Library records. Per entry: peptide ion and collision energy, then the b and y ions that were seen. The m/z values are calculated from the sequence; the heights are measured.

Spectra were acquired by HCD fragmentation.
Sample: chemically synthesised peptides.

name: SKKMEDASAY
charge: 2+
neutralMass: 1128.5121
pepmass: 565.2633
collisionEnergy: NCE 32
masses: [182.08, 253.12, 948.45, 877.41, 474.73, 439.21, 790.38, 216.13, 914.39, 604.31, 719.34, 395.69, 340.15, 344.23, 360.17, 411.19]
heights: [100, 46, 36, 30, 28, 20, 19, 14, 11, 9, 9, 7, 6, 4, 2, 2]
label: ["y1", "y2", "b9", "b8", "b9++", "b8++", "b7", "b2", "y8", "b5", "b6", "b7++", "y3", "b3", "b6++", "y4"]

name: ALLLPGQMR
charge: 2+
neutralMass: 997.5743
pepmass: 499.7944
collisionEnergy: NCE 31
masses: [588.29, 298.21, 185.13, 814.46, 701.38, 294.65, 491.24, 175.12, 411.30]
heights: [100, 35, 26, 20, 17, 15, 7, 6, 1]
label: ["y5", "b3", "b2", "y7", "y6", "y5++", "y4", "y1", "b4"]

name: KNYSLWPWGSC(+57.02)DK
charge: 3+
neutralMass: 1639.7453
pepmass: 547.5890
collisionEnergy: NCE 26
masses: [425.18, 849.36, 606.32, 566.22, 792.40, 752.30, 518.22, 396.71, 509.20, 493.24, 243.15, 406.21, 422.17, 445.23, 538.27, 262.14, 889.46]
heights: [100, 65, 51, 43, 39, 34, 5, 4, 4, 3, 2, 2, 2, 2, 2, 1, 1]
label: ["y7++", "y7", "b5", "y5", "b6", "y6", "y8++", "b6++", "y4", "b4", "b2", "b3", "y3", "b7++", "b8++", "y2", "b7"]

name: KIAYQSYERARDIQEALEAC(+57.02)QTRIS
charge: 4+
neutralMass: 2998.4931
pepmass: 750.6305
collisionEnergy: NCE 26
masses: [920.11, 722.37, 957.81, 604.34, 679.36, 746.05, 764.37, 835.41, 476.28, 641.66, 896.43, 961.99, 964.45, 219.13, 382.69, 799.39, 927.80, 1018.53, 1083.05, 1118.57]
heights: [100, 60, 60, 20, 20, 20, 20, 20, 13, 13, 13, 13, 13, 7, 7, 7, 7, 7, 7, 7]
label: ["y23+++", "b18+++", "y24+++", "y5", "b17+++", "b19+++", "y6", "y7", "y4", "b16+++", "y22+++", "b16++", "y8", "y2", "y6++", "y20+++", "b23+++", "b17++", "b18++", "b19++"]

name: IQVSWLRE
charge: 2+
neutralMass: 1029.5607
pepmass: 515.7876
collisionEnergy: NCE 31
masses: [789.43, 242.15, 690.36, 917.48, 603.32, 417.25, 341.22, 304.16, 345.68, 459.25, 428.25]
heights: [100, 60, 49, 12, 10, 8, 7, 5, 2, 2, 1]
label: ["y6", "b2", "y5", "y7", "y4", "y3", "b3", "y2", "y5++", "y7++", "b4"]

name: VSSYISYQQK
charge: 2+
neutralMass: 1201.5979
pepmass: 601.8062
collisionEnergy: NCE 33
masses: [653.33, 766.41, 1016.50, 1103.54, 566.29, 187.11, 929.47, 275.17, 403.23, 147.11, 274.14, 437.20]
heights: [100, 61, 33, 28, 25, 24, 20, 19, 14, 13, 4, 2]
label: ["y5", "y6", "y8", "y9", "y4", "b2", "y7", "y2", "y3", "y1", "b3", "b4"]

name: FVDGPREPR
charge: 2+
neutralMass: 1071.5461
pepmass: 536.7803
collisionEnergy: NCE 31
masses: [356.20, 272.17, 801.39, 175.12, 247.14, 672.35, 413.71, 826.42, 362.17, 463.25]
heights: [100, 95, 55, 8, 4, 4, 3, 2, 1, 1]
label: ["y6++", "y2", "b7", "y1", "b2", "b6", "y7++", "y7", "b3", "y8++"]